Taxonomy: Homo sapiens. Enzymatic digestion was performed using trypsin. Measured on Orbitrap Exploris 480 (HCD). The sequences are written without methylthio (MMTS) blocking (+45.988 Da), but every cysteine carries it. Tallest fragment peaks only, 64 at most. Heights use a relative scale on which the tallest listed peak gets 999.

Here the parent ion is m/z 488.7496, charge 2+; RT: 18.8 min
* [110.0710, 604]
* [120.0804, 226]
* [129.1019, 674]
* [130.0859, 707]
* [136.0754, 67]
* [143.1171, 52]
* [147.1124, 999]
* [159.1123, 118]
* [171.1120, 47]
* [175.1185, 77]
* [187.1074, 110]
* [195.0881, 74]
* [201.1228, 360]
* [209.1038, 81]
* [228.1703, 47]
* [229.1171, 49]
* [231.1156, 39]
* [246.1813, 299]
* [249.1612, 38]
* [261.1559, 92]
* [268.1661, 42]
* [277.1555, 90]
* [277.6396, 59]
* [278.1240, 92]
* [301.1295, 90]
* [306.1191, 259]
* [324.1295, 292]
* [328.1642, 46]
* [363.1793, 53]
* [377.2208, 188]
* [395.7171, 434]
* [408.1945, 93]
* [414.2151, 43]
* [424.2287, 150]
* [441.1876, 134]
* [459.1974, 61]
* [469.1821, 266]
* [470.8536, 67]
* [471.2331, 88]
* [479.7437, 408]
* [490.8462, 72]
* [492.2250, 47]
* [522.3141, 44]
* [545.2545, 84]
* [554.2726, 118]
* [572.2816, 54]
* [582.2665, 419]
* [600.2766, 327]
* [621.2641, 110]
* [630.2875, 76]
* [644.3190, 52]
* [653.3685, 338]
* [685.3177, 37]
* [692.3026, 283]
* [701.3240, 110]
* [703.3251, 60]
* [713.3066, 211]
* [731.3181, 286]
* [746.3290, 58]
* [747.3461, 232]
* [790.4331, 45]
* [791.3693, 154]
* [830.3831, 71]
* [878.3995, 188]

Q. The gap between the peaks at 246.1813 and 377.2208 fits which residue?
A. Gap of 131.0395 observed, consistent with residue mass 131.0405 for methionine (M).

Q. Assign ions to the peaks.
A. 110.0710 -> imm(H), 129.1019 -> y1-H2O, 130.0859 -> y1-NH3, 136.0754 -> imm(Y), 147.1124 -> y1, 195.0881 -> int(GH), 228.1703 -> y2-H2O, 231.1156 -> int(MV), 246.1813 -> y2, 249.1612 -> int(YI-CO), 277.1555 -> int(YI), 301.1295 -> int(HY), 306.1191 -> b3-H2O, 324.1295 -> b3, 377.2208 -> y3, 395.7171 -> y6^2, 408.1945 -> int(YIM), 414.2151 -> int(HYI), 424.2287 -> y7^2, 469.1821 -> b4-H2O, 471.2331 -> int(GHYI), 479.7437 -> prec-H2O^2, 545.2545 -> int(HYIM), 572.2816 -> a5, 582.2665 -> b5-H2O, 600.2766 -> b5, 653.3685 -> y5, 703.3251 -> a6, 713.3066 -> b6-H2O, 731.3181 -> b6, 790.4331 -> y6, 830.3831 -> b7

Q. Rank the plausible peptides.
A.
1) EGHYIMVK 0.99